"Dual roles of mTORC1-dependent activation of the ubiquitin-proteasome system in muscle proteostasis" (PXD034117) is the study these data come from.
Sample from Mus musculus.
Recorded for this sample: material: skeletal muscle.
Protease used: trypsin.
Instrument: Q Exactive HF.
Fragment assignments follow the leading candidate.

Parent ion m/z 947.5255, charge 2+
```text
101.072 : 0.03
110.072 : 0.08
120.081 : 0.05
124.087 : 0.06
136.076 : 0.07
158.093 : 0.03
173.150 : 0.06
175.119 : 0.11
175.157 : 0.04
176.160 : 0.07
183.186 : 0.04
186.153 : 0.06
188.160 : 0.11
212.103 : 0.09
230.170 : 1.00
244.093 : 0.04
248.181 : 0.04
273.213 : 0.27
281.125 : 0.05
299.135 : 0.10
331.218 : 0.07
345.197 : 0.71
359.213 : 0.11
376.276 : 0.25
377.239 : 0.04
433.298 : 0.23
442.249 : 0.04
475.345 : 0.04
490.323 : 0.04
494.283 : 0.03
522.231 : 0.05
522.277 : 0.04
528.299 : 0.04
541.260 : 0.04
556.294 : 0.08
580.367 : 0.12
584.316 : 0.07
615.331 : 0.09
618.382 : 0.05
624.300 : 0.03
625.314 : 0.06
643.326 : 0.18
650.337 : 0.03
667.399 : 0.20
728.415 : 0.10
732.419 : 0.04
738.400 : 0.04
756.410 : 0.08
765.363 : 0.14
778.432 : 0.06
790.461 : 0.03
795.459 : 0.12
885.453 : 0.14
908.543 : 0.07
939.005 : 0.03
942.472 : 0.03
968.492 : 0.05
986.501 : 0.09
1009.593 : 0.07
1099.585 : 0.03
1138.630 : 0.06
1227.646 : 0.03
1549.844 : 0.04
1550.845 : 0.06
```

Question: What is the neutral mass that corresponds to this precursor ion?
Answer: Neutral mass: 1893.036 Da; formula: (m/z − 1.00728) × 2.

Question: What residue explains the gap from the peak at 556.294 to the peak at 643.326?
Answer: Taking the difference yields 87.032, in agreement with serine (S), residue mass 87.032.

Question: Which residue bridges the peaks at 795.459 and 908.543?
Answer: The residue mass of leucine or isoleucine (L/I) is 113.084, which matches the gap of 113.084.

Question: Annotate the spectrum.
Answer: 376.276 = y(1) | 433.298 = y(2) | 580.367 = y(3) | 667.399 = y(4) | 795.459 = y(5) | 908.543 = y(6) | 1009.593 = y(7) | 1138.630 = y(8) | 1549.844 = y(12) | 345.197 = b(1) | 442.249 = b(2) | 556.294 = b(3) | 643.326 = b(4) | 756.410 = b(5) | 885.453 = b(6) | 986.501 = b(7) | 1099.585 = b(8) | 1227.646 = b(9) | 778.432 = y(5)-NH3 | 625.314 = b(4)-H2O | 738.400 = b(5)-H2O | 968.492 = b(7)-H2O | 528.299 = a(3) | 615.331 = a(4) | 728.415 = a(5) | 939.005 = precursor-NH3++ | 212.103 = int. PN | 281.125 = int. PNS-H2O | 299.135 = int. PNS | 541.260 = int. PNSIE | 101.072 = immonium Q | 120.081 = immonium F | 230.170 = tag ion | 1550.845 = y(12) M+1

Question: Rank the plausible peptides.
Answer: [+229.1629]-DPNSIETLQSFGK[+229.1629] - firm